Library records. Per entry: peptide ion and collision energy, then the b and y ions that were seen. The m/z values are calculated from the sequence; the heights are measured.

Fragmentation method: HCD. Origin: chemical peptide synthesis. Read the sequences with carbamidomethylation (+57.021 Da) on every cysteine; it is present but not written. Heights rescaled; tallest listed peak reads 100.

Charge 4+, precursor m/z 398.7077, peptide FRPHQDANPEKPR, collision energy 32
• 136.589;3 [y2++]
• 175.119;37 [y1+]
• 269.648;11 [b4++]
• 272.172;93 [y2+]
• 304.177;19 [b2+]
• 313.685;36 [y5++]
• 333.677;17 [b5++]
• 370.706;2 [y6++]
• 391.191;83 [b6++]
• 400.267;69 [y3+]
• 406.225;2 [y7++]
• 426.709;61 [b7++]
• 463.738;5 [y8++]
• 483.731;100 [b8++]
• 527.767;2 [y9++]
• 529.309;32 [y4+]
• 532.257;4 [b9++]
• 538.288;37 [b4+]
• 626.362;30 [y5+]
• 666.347;4 [b5+]
• 740.405;3 [y6+]
• 781.374;7 [b6+]
• 811.442;3 [y7+]
• 852.411;8 [b7+]
• 926.469;1 [y8+]
• 966.454;10 [b8+]

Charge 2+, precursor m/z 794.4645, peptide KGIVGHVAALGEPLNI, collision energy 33
• 132.102;5 [y1+]
• 186.124;2 [b2+]
• 246.145;65 [y2+]
• 299.208;7 [b3+]
• 359.229;8 [y3+]
• 381.735;20 [b8++]
• 398.276;12 [b4+]
• 417.253;39 [b9++]
• 455.298;5 [b5+]
• 456.282;77 [y4+]
• 473.795;13 [b10++]
• 502.306;24 [b11++]
• 566.827;39 [b12++]
• 567.319;14 [y11++]
• 585.324;2 [y5+]
• 592.357;27 [b6+]
• 615.354;39 [b13++]
• 671.896;6 [b14++]
• 691.425;35 [b7+]
• 728.917;2 [b15++]
• 762.462;23 [b8+]
• 833.499;40 [b9+]
• 946.583;52 [b10+]
• 1003.605;20 [b11+]
• 1132.647;100 [b12+]
• 1133.631;36 [y11+]
• 1229.700;1 [b13+]
• 1342.784;6 [b14+]

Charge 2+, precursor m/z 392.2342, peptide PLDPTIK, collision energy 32
• 147.113;41 [y1+]
• 211.144;17 [b2+]
• 260.197;25 [y2+]
• 326.171;54 [b3+]
• 361.245;9 [y3+]
• 423.224;3 [b4+]
• 458.297;100 [y4+]
• 524.271;11 [b5+]
• 573.324;23 [y5+]
• 686.408;29 [y6+]

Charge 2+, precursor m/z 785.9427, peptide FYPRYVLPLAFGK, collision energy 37
• 147.113;30 [y1+]
• 204.134;100 [y2+]
• 311.139;6 [b2+]
• 351.203;67 [y3+]
• 413.716;3 [b6++]
• 422.240;27 [y4+]
• 470.258;8 [b7++]
• 518.784;26 [b8++]
• 535.324;3 [y5+]
• 564.293;11 [b4+]
• 610.845;2 [b10++]
• 630.877;7 [y11++]
• 632.377;22 [y6+]
• 727.356;7 [b5+]
• 745.461;4 [y7+]
• 826.425;25 [b6+]
• 939.509;89 [b7+]
• 1007.592;3 [y9+]
• 1036.562;5 [b8+]
• 1149.646;32 [b9+]
• 1220.683;51 [b10+]
• 1260.746;11 [y11+]
• 1367.751;8 [b11+]
• 1424.772;6 [b12+]

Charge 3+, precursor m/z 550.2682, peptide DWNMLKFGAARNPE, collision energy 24
• 148.060;7 [y1+]
• 245.113;6 [y2+]
• 293.651;1 [y5++]
• 302.114;29 [b2+]
• 329.169;2 [y6++]
• 357.680;1 [y7++]
• 416.156;7 [b3+]
• 431.214;3 [y8++]
• 495.262;7 [y9++]
• 496.737;1 [b8++]
• 515.257;3 [y4+]
• 547.197;4 [b4+]
• 551.804;18 [y10++]
• 586.294;7 [y5+]
• 617.324;23 [y11++]
• 657.331;4 [y6+]
• 660.281;3 [b5+]
• 674.346;100 [y12++]
• 702.846;7 [b12++]
• 714.353;7 [y7+]
• 861.421;6 [y8+]
• 989.516;2 [y9+]

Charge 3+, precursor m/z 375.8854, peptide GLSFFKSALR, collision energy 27
• 171.113;15 [b2+]
• 175.119;9 [y1+]
• 258.145;1 [b3+]
• 287.687;7 [y5++]
• 288.203;4 [y2+]
• 359.240;8 [y3+]
• 361.221;32 [y6++]
• 434.756;19 [y7++]
• 446.272;61 [y4+]
• 478.272;100 [y8++]
• 574.367;41 [y5+]
• 721.436;46 [y6+]

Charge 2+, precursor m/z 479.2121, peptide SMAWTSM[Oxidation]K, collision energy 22
• 147.113;2 [y1+]
• 219.080;40 [b2+]
• 290.117;17 [b3+]
• 294.148;1 [y2+]
• 334.657;1 [y5++]
• 370.176;8 [y6++]
• 381.180;6 [y3+]
• 435.696;5 [y7++]
• 476.196;4 [b4+]
• 482.228;25 [y4+]
• 577.244;1 [b5+]
• 668.307;36 [y5+]
• 739.344;100 [y6+]

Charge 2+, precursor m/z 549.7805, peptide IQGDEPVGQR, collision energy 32
• 175.119;5 [y1+]
• 242.150;18 [b2+]
• 278.664;5 [y5++]
• 299.171;2 [b3+]
• 360.199;13 [y3+]
• 414.198;1 [b4+]
• 459.267;3 [y4+]
• 493.239;4 [y9++]
• 556.320;39 [y5+]
• 685.363;28 [y6+]
• 800.390;7 [y7+]
• 857.411;100 [y8+]
• 985.470;11 [y9+]

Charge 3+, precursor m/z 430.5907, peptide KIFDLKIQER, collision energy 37
• 175.119;38 [y1+]
• 242.186;11 [b2+]
• 304.162;8 [y2+]
• 337.203;16 [y5++]
• 389.255;2 [b3+]
• 393.745;11 [y6++]
• 432.220;52 [y3+]
• 451.259;6 [y7++]
• 504.282;7 [b4+]
• 524.793;8 [y8++]
• 545.304;100 [y4+]
• 581.335;2 [y9++]
• 617.366;5 [b5+]
• 673.399;36 [y5+]
• 786.483;17 [y6+]
• 901.510;16 [y7+]
• 1048.579;5 [y8+]

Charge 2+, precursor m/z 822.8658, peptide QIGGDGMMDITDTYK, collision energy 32
• 147.113;46 [y1+]
• 242.150;44 [b2+]
• 299.171;9 [b3+]
• 310.176;48 [y2+]
• 356.193;5 [b4+]
• 411.224;62 [y3+]
• 471.220;4 [b5+]
• 526.251;48 [y4+]
• 528.241;7 [b6+]
• 627.298;96 [y5+]
• 659.282;6 [b7+]
• 740.383;59 [y6+]
• 855.409;85 [y7+]
• 905.349;4 [b9+]
• 986.450;100 [y8+]
• 1117.490;20 [y9+]
• 1119.481;7 [b11+]
• 1174.512;55 [y10+]
• 1289.539;16 [y11+]
• 1346.560;12 [y12+]
• 1403.582;88 [y13+]
• 1516.666;5 [y14+]

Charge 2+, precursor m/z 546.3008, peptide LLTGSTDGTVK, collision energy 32
• 147.113;3 [y1+]
• 227.175;27 [b2+]
• 246.181;2 [y2+]
• 328.223;3 [b3+]
• 347.229;1 [y3+]
• 404.250;12 [y4+]
• 433.217;2 [y9++]
• 519.277;4 [y5+]
• 620.325;6 [y6+]
• 707.357;11 [y7+]
• 764.378;30 [y8+]
• 865.426;100 [y9+]
• 978.510;8 [y10+]

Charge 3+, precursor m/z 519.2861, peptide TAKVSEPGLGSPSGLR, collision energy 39
• 173.092;7 [b2+]
• 175.119;19 [y1+]
• 265.158;30 [y5++]
• 288.203;1 [y2+]
• 301.187;6 [b3+]
• 308.674;2 [y6++]
• 345.224;10 [y3+]
• 357.195;4 [b7++]
• 385.706;2 [b8++]
• 400.255;12 [b4+]
• 432.257;33 [y4+]
• 470.759;2 [b10++]
• 487.287;4 [b5+]
• 529.309;81 [y5+]
• 616.341;36 [y6+]
• 673.363;100 [y7+]
• 770.404;26 [b8+]
• 786.447;8 [y8+]
• 843.468;12 [y9+]
• 940.521;3 [y10+]

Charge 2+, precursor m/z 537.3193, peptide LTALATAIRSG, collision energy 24
• 163.071;3 [y2+]
• 215.139;44 [b2+]
• 286.176;30 [b3+]
• 319.172;16 [y3+]
• 338.193;1 [y7++]
• 394.735;2 [y8++]
• 399.260;24 [b4+]
• 430.253;8 [y9++]
• 432.257;25 [y4+]
• 456.287;13 [b9++]
• 470.297;21 [b5+]
• 480.777;5 [y10++]
• 499.803;3 [b10++]
• 503.294;30 [y5+]
• 571.345;4 [b6+]
• 604.341;84 [y6+]
• 642.382;5 [b7+]
• 675.378;100 [y7+]
• 755.466;2 [b8+]
• 788.462;31 [y8+]
• 859.500;56 [y9+]
• 911.567;2 [b9+]
• 960.547;8 [y10+]

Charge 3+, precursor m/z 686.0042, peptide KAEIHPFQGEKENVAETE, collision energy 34
• 148.060;75 [y1+]
• 200.139;4 [b2+]
• 249.108;100 [y2+]
• 290.166;4 [b5++]
• 329.182;8 [b3+]
• 338.692;3 [b6++]
• 378.151;3 [y3+]
• 412.227;6 [b7++]
• 442.266;10 [b4+]
• 476.256;5 [b8++]
• 504.767;2 [b9++]
• 569.288;8 [b10++]
• 579.325;64 [b5+]
• 633.336;3 [b11++]
• 676.378;1 [b6+]
• 697.857;4 [b12++]
• 754.878;7 [b13++]
• 804.412;4 [b14++]
• 823.446;5 [b7+]
• 839.931;4 [b15++]
• 904.452;3 [b16++]
• 951.505;4 [b8+]
• 1137.569;4 [b10+]